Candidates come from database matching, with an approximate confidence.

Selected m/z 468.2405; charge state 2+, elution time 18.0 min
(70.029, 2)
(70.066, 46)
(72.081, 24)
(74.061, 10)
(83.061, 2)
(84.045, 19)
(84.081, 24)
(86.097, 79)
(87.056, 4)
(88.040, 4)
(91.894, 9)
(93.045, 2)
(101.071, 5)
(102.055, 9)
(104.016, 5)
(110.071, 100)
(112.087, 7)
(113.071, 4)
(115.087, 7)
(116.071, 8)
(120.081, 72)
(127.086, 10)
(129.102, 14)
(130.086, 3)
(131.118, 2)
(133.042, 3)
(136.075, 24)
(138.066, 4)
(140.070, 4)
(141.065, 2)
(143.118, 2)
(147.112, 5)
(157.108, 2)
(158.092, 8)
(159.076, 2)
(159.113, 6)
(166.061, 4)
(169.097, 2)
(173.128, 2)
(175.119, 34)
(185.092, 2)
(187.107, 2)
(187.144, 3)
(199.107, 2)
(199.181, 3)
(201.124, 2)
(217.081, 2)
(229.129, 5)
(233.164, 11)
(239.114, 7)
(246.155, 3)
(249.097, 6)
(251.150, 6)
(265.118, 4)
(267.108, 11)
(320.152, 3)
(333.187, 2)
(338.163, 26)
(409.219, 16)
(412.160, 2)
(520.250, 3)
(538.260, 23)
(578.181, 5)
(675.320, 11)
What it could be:
1) FLHEYAR 0.98
Modifications: none
Elemental formula: C44H62N12O11
Calculated mass: 934.4661 Da
Mass error: +0.4 ppm
Share of listed intensity explained: 66%
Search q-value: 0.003
Protein match: Albumin (ALB, A0A6I9IHM8)
Specificity: one end was not made by the enzyme
Order taken from the database: F1-L2
Identified fragments: {"84.05": "immonium E-H2O", "86.10": "immonium L/I", "102.06": "immonium E", "110.07": "immonium H", "112.09": "immonium R-NH3", "120.08": "immonium F", "136.08": "immonium Y", "157.11": "y1-H2O+", "158.09": "y1-NH3+", "175.12": "y1+", "229.13": "y2-NH3+", "233.16": "a2+", "239.11": "int HE-CO", "246.16": "y2+", "249.10": "int HE-H2O", "251.15": "int LH", "267.11": "int HE", "338.16": "y5++", "409.22": "y3+", "520.25": "y4-H2O+", "538.26": "y4+", "675.32": "y5+"}

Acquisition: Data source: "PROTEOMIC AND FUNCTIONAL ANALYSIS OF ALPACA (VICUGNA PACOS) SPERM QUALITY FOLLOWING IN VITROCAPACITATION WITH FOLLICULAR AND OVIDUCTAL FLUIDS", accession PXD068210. The sample was obtained from Vicugna pacos. Conditions of this sample: material: follicular fluid; time: preovulatory (7-9 mm follicles). Cleaved with trypsin. Spectra were recorded on Q Exactive using HCD fragmentation.